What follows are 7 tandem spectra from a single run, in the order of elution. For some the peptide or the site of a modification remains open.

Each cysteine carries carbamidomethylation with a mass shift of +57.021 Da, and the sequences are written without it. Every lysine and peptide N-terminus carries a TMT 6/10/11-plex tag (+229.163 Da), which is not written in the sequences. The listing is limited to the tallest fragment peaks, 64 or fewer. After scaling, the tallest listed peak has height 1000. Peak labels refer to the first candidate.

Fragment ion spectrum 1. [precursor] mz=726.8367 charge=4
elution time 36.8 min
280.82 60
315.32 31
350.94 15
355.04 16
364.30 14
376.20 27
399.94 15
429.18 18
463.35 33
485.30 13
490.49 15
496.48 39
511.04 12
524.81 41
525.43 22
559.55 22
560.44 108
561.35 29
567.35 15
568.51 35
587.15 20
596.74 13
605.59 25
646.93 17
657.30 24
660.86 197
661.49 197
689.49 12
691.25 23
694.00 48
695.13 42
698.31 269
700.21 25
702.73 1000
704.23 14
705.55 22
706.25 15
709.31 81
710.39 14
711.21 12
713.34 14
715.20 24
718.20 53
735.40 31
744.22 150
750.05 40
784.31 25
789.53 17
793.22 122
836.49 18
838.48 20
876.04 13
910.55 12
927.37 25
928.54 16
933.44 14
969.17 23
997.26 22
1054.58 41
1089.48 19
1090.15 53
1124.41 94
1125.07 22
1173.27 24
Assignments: 463.35: y2, 560.44: y3, 280.82: y3^2, 793.22: y12^2, 496.48: b2, 524.81: b8^2, 568.51: b9^2, 660.86: b11^2, 997.26: b17^2, 315.32: y4-H3PO4^2, 735.40: y11-H2O^2, 1124.41: b20-H3PO4^2, 709.31: b12^2 or y4-H2O, 744.22: y11^2 or y12-H3PO4^2, 702.73: prec-H3PO4^4, 561.35: y3 13C
Suggested sequence: HEAPSSPISGQPCGDDQNAS[Phospho]PSK
Assignment confidence: 0.95

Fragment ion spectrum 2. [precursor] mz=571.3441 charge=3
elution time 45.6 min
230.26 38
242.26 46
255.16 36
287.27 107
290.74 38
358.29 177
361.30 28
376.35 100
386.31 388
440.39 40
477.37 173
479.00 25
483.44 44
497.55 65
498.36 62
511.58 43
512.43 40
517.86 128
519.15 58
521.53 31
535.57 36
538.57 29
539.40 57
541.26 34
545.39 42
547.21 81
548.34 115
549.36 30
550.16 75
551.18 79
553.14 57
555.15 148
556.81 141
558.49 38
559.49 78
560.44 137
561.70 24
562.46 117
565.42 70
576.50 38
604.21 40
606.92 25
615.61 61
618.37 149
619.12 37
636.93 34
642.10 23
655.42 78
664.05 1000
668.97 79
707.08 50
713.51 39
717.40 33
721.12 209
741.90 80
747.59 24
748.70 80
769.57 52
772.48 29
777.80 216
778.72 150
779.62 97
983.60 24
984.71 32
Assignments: 440.39: y4, 664.05: y13^2, 713.51: y14^2, 287.27: b1, 386.31: b2, 483.44: b3, 636.93: b11^2, 721.12: b13^2, 769.57: b14^2, 562.46: b4-H2O, 358.29: a2
Suggested sequence: GVPPPPTVR[Methyl]GAPAPR
Assignment confidence: 0.80

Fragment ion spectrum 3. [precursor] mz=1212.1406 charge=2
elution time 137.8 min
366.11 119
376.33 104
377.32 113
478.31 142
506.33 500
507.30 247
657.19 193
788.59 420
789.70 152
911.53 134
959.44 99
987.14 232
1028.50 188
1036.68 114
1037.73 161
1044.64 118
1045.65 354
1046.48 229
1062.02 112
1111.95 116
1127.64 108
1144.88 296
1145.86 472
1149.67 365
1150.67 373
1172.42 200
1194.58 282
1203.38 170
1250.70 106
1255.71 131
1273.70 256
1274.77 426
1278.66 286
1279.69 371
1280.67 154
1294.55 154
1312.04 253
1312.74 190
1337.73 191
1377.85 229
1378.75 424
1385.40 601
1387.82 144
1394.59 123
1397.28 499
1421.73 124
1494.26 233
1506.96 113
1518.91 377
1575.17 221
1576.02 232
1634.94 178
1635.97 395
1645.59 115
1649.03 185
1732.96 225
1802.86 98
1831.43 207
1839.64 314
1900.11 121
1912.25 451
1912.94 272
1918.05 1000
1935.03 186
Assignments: 376.33: y1, 788.59: y5, 1045.65: y7, 1273.70: y9, 1732.96: y13, 377.32: b1, 506.33: b2, 1036.68: b7, 1149.67: b8, 1278.66: b9, 1377.85: b10, 1634.94: b12, 1127.64: y8-NH3, 1255.71: y9-H2O, 1900.11: y15-NH3, 1802.86: b14-NH3, 478.31: a2, 1250.70: a9, 789.70: y5 13C, 1046.48: y7 13C
Suggested sequence: FEPSSQMIEVQEGQNLK via the M+1 peak
Assignment confidence: 0.70
Other contenders: FEPSSQMIEVQ[Deamidated]EGQNLK (confidence 0.15); FEPSSQMIEVQEGQN[Deamidated]LK (confidence 0.05)
The extra dalton could be deamidation or an isotope peak.

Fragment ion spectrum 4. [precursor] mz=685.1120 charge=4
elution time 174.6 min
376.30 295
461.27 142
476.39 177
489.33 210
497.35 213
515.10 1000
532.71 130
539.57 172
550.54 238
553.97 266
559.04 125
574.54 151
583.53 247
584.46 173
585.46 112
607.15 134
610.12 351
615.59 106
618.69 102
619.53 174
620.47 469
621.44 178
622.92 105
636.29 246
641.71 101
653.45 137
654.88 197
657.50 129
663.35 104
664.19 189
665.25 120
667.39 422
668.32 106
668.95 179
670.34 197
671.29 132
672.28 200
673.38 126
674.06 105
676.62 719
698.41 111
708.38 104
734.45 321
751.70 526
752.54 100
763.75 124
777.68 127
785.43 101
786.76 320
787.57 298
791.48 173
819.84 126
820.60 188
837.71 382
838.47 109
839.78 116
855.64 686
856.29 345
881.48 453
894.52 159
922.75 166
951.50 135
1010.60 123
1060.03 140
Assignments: 376.30: y1, 620.47: y3, 856.29: y5, 515.10: y7^2, 751.70: y11^2, 786.76: y12^2, 837.71: y13^2, 922.75: y15^2, 708.38: b4, 894.52: b6, 951.50: b7, 819.84: b13^2, 855.64: b14^2, 610.12: b10-H2O^2, 621.44: y3 13C
Suggested sequence: SDIYSVGITACELAN[Deamidated]GHVPFK
Assignment confidence: 0.90

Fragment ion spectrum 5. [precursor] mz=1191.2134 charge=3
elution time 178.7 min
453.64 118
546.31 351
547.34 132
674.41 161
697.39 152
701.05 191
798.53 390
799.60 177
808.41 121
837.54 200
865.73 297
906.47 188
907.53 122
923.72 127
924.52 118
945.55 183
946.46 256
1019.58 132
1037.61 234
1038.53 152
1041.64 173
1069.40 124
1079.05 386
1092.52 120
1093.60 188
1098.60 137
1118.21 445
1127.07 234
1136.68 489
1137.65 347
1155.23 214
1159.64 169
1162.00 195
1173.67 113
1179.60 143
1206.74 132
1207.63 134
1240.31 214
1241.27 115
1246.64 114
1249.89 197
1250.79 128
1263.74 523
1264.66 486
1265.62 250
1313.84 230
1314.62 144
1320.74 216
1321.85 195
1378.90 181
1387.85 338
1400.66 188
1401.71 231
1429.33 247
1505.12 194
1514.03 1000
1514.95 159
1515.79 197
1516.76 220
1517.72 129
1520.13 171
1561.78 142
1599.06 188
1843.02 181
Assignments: 697.39: y7, 798.53: y8, 945.55: y9, 1092.52: y10, 1207.63: y11, 1264.66: y12, 1401.71: y13, 1516.76: y14, 808.41: y15^2, 923.72: y17^2, 1069.40: y19^2, 1162.00: y22^2, 1514.03: y29^2, 546.31: b3, 674.41: b5, 837.54: b6, 1037.61: b8, 1136.68: b9, 1249.89: b10, 1320.74: b11, 1387.85: b24^2, 1520.13: b26^2, 1599.06: b28^2, 1246.64: y12-H2O, 906.47: b7-H2O, 1378.90: b24-H2O^2, 1429.33: b25-H2O^2, 1019.58: b8-H2O or b18-H2O^2, 547.34: b3 13C, 799.60: y8 13C, 1038.53: b8 13C, 1137.65: b9 13C, 1250.79: b10 13C, 1265.62: y12 13C, 1321.85: b11 13C, 1517.72: y14 13C
Suggested sequence: SNDGAYSLVLAGGYEDDVDHGN[Deamidated]FFTYTGSGGR
Assignment confidence: 0.75
Other contenders: SNDGAYSLVLAGGYEDDVDHGNFFTYTGSGGR via the M+1 peak (confidence 0.05)
The extra dalton could be deamidation or an isotope peak.

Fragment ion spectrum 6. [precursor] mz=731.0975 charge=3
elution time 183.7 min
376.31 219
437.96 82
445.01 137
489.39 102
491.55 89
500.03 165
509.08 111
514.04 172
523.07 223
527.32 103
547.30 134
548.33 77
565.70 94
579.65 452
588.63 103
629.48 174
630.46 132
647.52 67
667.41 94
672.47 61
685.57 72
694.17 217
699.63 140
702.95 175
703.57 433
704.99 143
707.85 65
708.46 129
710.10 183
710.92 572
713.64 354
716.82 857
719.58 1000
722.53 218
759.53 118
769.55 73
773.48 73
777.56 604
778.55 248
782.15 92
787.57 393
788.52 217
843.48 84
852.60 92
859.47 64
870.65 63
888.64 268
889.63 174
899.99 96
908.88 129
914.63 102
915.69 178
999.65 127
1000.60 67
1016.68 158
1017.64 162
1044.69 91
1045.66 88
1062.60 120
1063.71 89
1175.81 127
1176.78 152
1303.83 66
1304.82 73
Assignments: 376.31: y1, 489.39: y2, 629.48: y4, 787.57: y6, 888.64: y7, 445.01: y7^2, 1016.68: y8, 509.08: y8^2, 565.70: y9^2, 707.85: y12^2, 777.56: b5, 1062.60: b8, 1175.81: b9, 588.63: b9^2, 1303.83: b10, 702.95: b11^2, 908.88: b16^2, 769.55: y6-H2O, 870.65: y7-H2O, 999.65: y8-NH3, 500.03: y8-H2O^2, 759.53: b5-H2O, 1044.69: b8-H2O, 523.07: b8-H2O^2, 579.65: b9-H2O^2, 694.17: b11-H2O^2, 722.53: b12-H2O^2, 778.55: b5 13C, 788.52: y6 13C, 889.63: y7 13C, 1000.60: y8-NH3 13C, 1063.71: b8 13C
Suggested sequence: VTLSFPSTLQTGTGT[Dehydrated]LK
Assignment confidence: 0.55
Other contenders: VTLSFPSTLQTGT[Dehydrated]GTLK (confidence 0.30)
The fragments leave the site open.

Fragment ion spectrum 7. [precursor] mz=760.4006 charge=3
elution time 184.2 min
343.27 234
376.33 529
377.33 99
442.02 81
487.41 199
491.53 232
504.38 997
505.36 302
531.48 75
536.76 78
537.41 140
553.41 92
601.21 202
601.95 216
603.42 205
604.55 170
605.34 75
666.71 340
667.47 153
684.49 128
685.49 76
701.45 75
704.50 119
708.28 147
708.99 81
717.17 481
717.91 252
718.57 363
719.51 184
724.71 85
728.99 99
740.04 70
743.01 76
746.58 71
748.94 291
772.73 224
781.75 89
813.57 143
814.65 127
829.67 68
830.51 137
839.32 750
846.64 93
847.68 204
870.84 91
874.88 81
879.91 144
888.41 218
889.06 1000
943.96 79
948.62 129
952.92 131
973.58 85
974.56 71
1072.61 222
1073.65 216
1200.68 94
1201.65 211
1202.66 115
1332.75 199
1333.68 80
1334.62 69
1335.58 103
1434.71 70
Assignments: 376.33: y1, 504.38: y2, 603.42: y3, 718.57: y4, 846.64: y5, 343.27: b1, 553.41: b3, 684.49: b4, 813.57: b5, 973.58: b6, 1072.61: b7, 536.76: b7^2, 1201.65: b8, 601.21: b8^2, 1332.75: b9, 666.71: b9^2, 717.17: b10^2, 781.75: b11^2, 839.32: b12^2, 888.41: b13^2, 701.45: y4-NH3, 487.41: b6^2 or y2-NH3, 377.33: y1 13C, 505.36: y2 13C, 719.51: y4 13C, 1202.66: b8 13C, 1333.68: b9 13C
Suggested sequence: LPLMECVQ[Deamidated]MTQDVQK
Assignment confidence: 0.60
Other contenders: LPLMECVQMTQ[Deamidated]DVQK (confidence 0.35)
The fragments leave the site open.

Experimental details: The specimen is from Homo sapiens. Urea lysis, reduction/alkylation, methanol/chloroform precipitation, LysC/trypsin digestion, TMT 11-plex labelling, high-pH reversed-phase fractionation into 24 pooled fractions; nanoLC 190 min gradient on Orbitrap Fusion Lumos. Experimental condition: run type: fraction series; strain: Jurkat; material: cells; health: T-cell acute lymphoblastic leukemia cell line; time: 4 hours; tmt channels: vehicle (DMSO) x3, ALV1 1 µM, ALV2 1 µM; fraction: 14. Proteins were cut into peptides with trypsin. Peptides were fragmented with CID and the spectra were recorded on Orbitrap Fusion Lumos. Fragment m/z values are accurate only to about 0.5.